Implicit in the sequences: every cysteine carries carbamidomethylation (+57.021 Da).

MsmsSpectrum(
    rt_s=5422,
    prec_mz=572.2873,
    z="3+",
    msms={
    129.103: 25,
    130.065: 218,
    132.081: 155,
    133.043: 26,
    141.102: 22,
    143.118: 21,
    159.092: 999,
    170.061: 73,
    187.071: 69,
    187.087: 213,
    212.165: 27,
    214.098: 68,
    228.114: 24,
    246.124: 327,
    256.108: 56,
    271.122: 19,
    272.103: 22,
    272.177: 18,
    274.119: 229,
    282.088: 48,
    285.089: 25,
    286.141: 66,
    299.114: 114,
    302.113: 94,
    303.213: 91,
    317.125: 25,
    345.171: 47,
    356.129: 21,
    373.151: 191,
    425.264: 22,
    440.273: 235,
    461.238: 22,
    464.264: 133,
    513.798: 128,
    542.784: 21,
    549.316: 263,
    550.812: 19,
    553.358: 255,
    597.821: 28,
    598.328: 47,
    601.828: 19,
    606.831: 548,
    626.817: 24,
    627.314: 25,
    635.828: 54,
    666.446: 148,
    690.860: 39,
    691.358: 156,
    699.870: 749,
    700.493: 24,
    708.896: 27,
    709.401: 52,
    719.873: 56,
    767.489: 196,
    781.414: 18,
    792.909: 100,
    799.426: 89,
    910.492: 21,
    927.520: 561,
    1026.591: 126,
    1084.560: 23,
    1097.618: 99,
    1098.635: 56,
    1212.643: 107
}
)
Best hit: [Carbamyl]-SWWDAVCTLIHRK
Est. probability: 99%
Not ruled out: none in contention
Molecular formula: C77H115N23O20S; Neutral mass: 1713.840 Da
Peak labels:
y1-H2O: 129.103
imm. C(cam): 133.043
imm. W: 159.092
int(DA): 187.071
int(WD-CO): 274.119
int(DAV): 286.141
b2-H2O: 299.114
int(WD): 302.113
y2: 303.213
b2: 317.125
int(WDA): 373.151
y3: 440.273
y7^2+: 464.264
y8^2+: 513.798
y9^2+: 549.316
y4: 553.358
y10-H2O^2+: 597.821
y10^2+: 606.831
y5: 666.446
y11-H2O^2+: 690.860
y11-NH3^2+: 691.358
y11^2+: 699.870
y6: 767.489
y12^2+: 792.909
y7-NH3: 910.492
y7: 927.520
y8: 1026.591
y9: 1097.618
y10: 1212.643

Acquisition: This sample is of Homo sapiens origin. Sample conditions: strain: U2OS; treatment: hydroxyurea; time: 24 h; extract: His10-SUMO-2 conjugate purification (denaturing). Digestion: trypsin. Note that fragmentation was by HCD.